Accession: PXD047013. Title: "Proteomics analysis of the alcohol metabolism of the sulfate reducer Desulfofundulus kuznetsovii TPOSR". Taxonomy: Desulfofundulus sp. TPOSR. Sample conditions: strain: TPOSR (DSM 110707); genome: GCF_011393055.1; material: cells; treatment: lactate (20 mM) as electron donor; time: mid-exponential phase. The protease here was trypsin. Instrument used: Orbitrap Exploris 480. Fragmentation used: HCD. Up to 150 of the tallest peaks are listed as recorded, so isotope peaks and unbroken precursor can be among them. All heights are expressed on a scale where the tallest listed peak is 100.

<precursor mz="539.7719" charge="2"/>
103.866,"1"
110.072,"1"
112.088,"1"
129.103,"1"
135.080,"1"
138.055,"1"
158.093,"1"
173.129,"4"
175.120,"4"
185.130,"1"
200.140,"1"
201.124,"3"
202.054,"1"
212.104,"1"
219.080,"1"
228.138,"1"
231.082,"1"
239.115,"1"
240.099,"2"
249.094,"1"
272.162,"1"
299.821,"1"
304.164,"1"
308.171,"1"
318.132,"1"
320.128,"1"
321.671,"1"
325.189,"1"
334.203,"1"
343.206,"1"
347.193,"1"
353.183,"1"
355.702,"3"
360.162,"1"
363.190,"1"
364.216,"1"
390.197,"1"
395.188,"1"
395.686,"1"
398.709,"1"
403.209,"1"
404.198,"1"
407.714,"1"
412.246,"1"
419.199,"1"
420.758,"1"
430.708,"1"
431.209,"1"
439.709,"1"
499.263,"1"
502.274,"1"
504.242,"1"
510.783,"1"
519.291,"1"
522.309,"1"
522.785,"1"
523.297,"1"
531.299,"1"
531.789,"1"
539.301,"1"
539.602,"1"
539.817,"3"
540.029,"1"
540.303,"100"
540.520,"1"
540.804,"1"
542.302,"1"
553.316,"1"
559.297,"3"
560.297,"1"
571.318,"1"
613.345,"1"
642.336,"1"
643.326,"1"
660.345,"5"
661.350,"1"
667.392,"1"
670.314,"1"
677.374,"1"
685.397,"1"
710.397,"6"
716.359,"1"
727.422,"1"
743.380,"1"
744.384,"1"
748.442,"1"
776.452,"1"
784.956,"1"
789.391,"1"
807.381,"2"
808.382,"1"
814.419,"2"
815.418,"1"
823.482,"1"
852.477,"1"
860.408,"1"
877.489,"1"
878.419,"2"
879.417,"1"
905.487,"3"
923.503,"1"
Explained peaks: y1 = 175.120, y3 = 403.209, y4 = 502.274, y5 = 559.297, y6 = 660.345, y7 = 807.381, y7²⁺ = 404.198, y8 = 878.419, y8²⁺ = 439.709, b2 = 201.124, b3 = 272.162, b4 = 419.199, y1-NH3 = 158.093, y6-H2O = 642.336, y6-H2O²⁺ = 321.671, y7-CH4SO = 743.380, y7-H2O²⁺ = 395.188, y8-CH4SO = 814.419, y8-H2O = 860.408, y8-CH4SO²⁺ = 407.714, y8-H2O²⁺ = 430.708, a2 = 173.129, internal LA = 185.130, internal AM(+15.99) = 219.080, internal AM(+15.99)T = 320.128, R-NH3 immonium = 112.088, y7-H2O²⁺ iso1 = 395.686, y8-H2O²⁺ iso1 = 431.209, y5 iso1 = 560.297, y6 iso1 = 661.350, y7-CH4SO iso1 = 744.384, y7 iso1 = 808.382, y8-CH4SO iso1 = 815.418, y8 iso1 = 879.417
Best match: SLAM(+15.99)TGVNNR 99%
Cleavages seen: 7 of 9 | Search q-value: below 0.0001 | Measured neutral mass: 1077.529 Da | Stretches of unproven order: S1-L2